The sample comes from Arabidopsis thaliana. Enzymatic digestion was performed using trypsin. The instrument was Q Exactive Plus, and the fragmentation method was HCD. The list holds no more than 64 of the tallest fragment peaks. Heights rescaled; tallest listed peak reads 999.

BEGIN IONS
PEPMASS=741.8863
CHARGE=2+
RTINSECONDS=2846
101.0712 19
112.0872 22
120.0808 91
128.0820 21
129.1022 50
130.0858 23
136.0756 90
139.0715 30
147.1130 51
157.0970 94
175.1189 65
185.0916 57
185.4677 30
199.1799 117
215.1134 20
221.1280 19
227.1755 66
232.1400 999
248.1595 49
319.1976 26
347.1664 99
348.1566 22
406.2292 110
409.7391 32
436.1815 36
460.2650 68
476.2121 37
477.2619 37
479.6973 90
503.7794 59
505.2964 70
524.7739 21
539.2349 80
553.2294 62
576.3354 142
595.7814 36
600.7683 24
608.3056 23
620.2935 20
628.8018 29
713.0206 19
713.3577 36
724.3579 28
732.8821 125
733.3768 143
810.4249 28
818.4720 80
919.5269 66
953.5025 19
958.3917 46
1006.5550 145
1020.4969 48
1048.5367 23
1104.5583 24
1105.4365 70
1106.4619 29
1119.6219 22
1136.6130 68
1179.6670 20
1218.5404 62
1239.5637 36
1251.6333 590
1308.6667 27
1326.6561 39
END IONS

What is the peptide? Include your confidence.
* TDFLSTK(+114.04)AVSATK, probability 0.90

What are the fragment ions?
120.0808 -> F immonium; 129.1022 -> y1-H2O; 130.0858 -> y1-NH3; 147.1130 -> y1; 248.1595 -> y2; 319.1976 -> y3; 406.2292 -> y4; 409.7391 -> y7(2+); 460.2650 -> y8(2+); 503.7794 -> y9(2+); 505.2964 -> y5; 576.3354 -> y6; 732.8821 -> p-H2O(2+); 733.3768 -> p-NH3(2+); 818.4720 -> y7; 919.5269 -> y8; 1006.5550 -> y9; 1119.6219 -> y10

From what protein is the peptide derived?
Small ribosomal subunit protein uS5y/uS5u/uS5v (RPS2B, Q93VB8), residues 263 to 275; the same sequence is also encoded elsewhere (other genes: 4).